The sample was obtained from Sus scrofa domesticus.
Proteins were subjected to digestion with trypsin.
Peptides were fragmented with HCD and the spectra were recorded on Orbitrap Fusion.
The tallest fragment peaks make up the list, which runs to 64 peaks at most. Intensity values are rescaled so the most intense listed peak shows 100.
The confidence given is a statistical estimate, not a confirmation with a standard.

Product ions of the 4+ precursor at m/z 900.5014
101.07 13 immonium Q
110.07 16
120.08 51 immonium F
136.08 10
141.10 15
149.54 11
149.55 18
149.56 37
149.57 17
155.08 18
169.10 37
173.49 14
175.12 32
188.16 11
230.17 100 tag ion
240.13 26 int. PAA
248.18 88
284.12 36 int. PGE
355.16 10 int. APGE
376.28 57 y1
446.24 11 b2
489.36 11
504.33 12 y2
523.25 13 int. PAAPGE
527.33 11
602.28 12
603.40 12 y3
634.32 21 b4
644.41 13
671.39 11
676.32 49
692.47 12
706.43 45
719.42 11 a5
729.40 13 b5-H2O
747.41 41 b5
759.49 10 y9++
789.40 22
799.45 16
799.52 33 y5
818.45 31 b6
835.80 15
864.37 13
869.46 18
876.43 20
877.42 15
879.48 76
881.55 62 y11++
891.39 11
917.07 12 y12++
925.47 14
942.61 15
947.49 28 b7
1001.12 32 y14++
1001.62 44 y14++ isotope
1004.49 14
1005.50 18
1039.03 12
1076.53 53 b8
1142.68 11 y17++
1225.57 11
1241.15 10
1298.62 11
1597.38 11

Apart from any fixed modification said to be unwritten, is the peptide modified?
Yes. Modification list: a TMT 6/10/11-plex tag on the N-terminus, a TMT 6/10/11-plex tag on K23 and a TMT 6/10/11-plex tag on K28.

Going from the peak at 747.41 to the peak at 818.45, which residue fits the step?
The peaks are 71.04 apart, matching alanine (A) with residue mass 71.04.

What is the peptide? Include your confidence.
(+229.16)-TDTSIAEEPAAPGEPAAPFFITK(+229.16)PVVQK(+229.16)
How sure: confident